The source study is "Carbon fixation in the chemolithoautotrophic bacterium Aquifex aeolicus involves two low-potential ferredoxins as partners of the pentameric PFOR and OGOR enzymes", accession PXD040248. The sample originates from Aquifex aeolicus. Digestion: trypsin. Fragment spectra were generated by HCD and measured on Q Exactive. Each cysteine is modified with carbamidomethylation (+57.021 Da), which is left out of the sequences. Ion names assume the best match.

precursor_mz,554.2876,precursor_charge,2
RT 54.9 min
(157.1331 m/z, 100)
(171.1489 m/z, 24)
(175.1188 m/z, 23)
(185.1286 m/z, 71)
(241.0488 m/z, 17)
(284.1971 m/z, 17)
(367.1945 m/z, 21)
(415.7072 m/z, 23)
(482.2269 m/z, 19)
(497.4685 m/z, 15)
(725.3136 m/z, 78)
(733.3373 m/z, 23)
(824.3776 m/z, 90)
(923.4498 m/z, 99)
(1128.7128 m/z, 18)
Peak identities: 157.13 [a2], 923.45 [y8], 824.38 [y7], 725.31 [y6], 185.13 [b2], 367.19 [y3], 482.23 [y4], 284.20 [b3]
Putative IDs: {"AIVVNEDGYK": "99%"}
Mods: none
Calculated mass: 1106.5608 Da
Precursor error: -0.1 ppm
Share of listed intensity explained: 78%
Protein: Polyamine aminopropyltransferase 1 (speE1, O66473)
Position in protein: 133-142